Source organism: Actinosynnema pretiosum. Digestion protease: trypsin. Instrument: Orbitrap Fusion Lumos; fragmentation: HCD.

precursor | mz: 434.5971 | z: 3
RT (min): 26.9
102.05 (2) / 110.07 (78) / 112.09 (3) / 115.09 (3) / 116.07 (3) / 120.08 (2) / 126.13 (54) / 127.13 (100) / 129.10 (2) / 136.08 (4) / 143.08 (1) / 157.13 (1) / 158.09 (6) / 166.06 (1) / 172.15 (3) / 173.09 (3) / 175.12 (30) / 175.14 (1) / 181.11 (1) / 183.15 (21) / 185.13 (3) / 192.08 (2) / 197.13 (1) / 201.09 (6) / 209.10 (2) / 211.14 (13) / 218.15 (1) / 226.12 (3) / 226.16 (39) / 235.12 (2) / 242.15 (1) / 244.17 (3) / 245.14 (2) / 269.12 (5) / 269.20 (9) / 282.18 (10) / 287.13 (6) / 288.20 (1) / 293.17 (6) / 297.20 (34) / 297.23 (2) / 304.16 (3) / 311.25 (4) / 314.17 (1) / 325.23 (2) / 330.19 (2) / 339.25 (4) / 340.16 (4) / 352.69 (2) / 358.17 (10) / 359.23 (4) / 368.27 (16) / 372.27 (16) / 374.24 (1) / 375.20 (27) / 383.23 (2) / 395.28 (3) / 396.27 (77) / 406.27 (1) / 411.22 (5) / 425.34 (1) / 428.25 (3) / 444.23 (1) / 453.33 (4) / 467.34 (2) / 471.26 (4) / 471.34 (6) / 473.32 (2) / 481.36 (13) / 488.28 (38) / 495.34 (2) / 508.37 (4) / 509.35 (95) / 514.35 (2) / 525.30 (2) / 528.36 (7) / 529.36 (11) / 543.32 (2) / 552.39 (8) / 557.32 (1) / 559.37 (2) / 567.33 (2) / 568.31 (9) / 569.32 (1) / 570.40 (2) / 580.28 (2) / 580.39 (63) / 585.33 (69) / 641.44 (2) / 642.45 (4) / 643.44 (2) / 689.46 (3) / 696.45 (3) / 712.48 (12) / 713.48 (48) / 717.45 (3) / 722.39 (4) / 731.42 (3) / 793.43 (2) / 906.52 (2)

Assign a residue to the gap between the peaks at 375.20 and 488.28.
The observed gap, 113.08, agrees with the residue mass of leucine or isoleucine (L/I), 113.08.

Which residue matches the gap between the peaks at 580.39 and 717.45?
A difference of 137.06 is observed; it matches histidine (H), residue mass 137.06.

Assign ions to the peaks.
y1 at 175.12, y2 at 304.16, y3 at 375.20, y4 at 488.28, y5 at 585.33, y5²⁺ at 293.17, y6 at 722.39, y7 at 793.43, y8 at 906.52, b4 at 396.27, b5 at 509.35, b6 at 580.39, b7 at 717.45, b7²⁺ at 359.23, y1-NH3 at 158.09, y2-NH3 at 287.13, y3-NH3 at 358.17, y4-NH3 at 471.26, y5-H2O at 567.33, y5-NH3 at 568.31, y6-H2O²⁺ at 352.69, b6-NH3²⁺ at 282.18, int. LA-CO at 157.13, int. AE-CO at 173.09, int. AH-CO at 181.11, int. PL-CO at 183.15, int. LA at 185.13, int. AE at 201.09, int. AH at 209.10, int. PL at 211.14, int. HP at 235.12, int. LAE at 314.17, int. PLAE at 411.22, imm(E) at 102.05, imm(H) at 110.07, imm(R-NH3) at 112.09

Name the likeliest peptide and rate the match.
PKAVLAHPLAER, 90%

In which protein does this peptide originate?
asparagine synthase (glutamine-hydrolyzing) (asnB, A0AA45R4Y1), residues 167 to 178.

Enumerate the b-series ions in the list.
b4, b5, b6 and b7.

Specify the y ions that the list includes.
y1, y2, y3, y4, y5, y6, y7 and y8.

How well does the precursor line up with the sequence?
The error is +6.1 ppm relative to the theoretical m/z of 434.5945.